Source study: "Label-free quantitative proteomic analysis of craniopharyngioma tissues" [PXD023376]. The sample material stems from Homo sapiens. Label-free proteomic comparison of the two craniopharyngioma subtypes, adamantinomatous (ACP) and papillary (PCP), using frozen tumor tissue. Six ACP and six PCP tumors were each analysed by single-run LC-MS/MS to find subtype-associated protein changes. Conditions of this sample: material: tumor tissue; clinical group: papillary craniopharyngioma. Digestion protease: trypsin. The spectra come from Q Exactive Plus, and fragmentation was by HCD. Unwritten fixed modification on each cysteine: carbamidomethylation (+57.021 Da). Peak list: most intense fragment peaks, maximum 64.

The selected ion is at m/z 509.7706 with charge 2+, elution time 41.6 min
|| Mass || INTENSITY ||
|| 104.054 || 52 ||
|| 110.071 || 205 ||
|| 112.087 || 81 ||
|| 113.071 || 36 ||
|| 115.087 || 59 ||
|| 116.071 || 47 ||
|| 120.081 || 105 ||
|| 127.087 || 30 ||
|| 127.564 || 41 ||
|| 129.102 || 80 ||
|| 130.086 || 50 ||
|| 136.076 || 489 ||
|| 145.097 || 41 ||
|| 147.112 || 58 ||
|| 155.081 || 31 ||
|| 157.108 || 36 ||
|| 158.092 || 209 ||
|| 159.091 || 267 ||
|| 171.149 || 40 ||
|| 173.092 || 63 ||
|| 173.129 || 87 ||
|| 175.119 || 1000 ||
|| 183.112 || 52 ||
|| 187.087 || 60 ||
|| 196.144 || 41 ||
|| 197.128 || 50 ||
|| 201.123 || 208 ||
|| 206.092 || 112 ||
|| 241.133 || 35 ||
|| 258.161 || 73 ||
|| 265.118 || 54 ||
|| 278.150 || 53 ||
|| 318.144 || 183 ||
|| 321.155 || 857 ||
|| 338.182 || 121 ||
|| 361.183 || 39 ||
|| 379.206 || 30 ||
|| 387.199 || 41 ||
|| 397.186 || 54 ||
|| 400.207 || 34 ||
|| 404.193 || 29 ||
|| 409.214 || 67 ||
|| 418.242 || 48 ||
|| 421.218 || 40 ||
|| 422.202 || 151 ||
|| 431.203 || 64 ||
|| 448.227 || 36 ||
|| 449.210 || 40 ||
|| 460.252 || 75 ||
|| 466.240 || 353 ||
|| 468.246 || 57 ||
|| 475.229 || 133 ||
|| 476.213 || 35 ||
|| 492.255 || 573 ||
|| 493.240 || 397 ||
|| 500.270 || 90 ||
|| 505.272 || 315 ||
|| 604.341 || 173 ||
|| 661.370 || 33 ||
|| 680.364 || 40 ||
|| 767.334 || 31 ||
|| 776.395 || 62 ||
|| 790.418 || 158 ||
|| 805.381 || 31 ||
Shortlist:
1) EVWVSTAAR 0.99
Modifications: none | Calculated mass: 1017.5243 Da | Precursor error: +2.3 ppm | Bonds covered: 5 of 8 | Neutral mass: 1017.527 Da
Peak identities:
ion	m/z
R-NH3 immonium	112.087
y1-H2O	157.108
y1-NH3	158.092
W immonium	159.091
y1	175.119
a2	201.123
a3	387.199
b3-H2O	397.186
y4	418.242
y5	505.272
y6	604.341
y7	790.418